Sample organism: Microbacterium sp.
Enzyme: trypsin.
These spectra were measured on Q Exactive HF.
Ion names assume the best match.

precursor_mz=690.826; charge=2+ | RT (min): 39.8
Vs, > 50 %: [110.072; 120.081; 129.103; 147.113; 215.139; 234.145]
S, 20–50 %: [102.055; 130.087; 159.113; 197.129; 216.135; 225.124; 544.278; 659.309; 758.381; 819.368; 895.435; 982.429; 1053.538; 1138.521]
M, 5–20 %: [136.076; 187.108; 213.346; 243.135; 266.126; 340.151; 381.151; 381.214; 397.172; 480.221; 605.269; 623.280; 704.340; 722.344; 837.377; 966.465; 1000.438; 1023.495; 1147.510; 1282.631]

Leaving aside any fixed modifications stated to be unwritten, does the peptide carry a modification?
Nope.

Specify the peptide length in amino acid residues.
A total of 12 residues.

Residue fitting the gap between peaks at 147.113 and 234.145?
A residue mass of 87.032, that of serine (S), matches the observed gap of 87.032.

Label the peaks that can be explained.
102.055 (a1+), 110.072 (immonium H), 120.081 (immonium F), 129.103 (y1-H2O+), 130.087 (y1-NH3+), 136.076 (immonium Y), 147.113 (y1+), 215.139 (a2+), 216.135 (y2-H2O+), 225.124 (b2-H2O+), 234.145 (y2+), 243.135 (b2+), 266.126 (int(GAH)), 340.151 (b3-H2O+), 381.151 (int(DGAH)), 381.214 (y3+), 397.172 (b4-H2O+), 544.278 (y4+), 605.269 (b6-H2O+), 623.280 (b6+), 659.309 (y5+), 704.340 (b7-H2O+), 722.344 (b7+), 758.381 (y6+), 819.368 (b8-H2O+), 837.377 (b8+), 895.435 (y7+), 966.465 (y8+), 982.429 (b9-H2O+), 1000.438 (b9+), 1023.495 (y9+), 1138.521 (y10+), 1147.510 (b10+)

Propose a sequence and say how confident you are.
1. ELDGAHVDYFSK | firm, 99%

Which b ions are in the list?
b2, b6, b7, b8, b9 and b10.

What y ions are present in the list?
y1, y2, y3, y4, y5, y6, y7, y8, y9 and y10.

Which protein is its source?
Phospho-2-dehydro-3-deoxyheptonate aldolase (MTE01_07370, A0A4Y3QI09, Microbacterium testaceum), residues 269 to 280 (shared; other genes: 5).

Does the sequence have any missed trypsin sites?
The peptide contains none.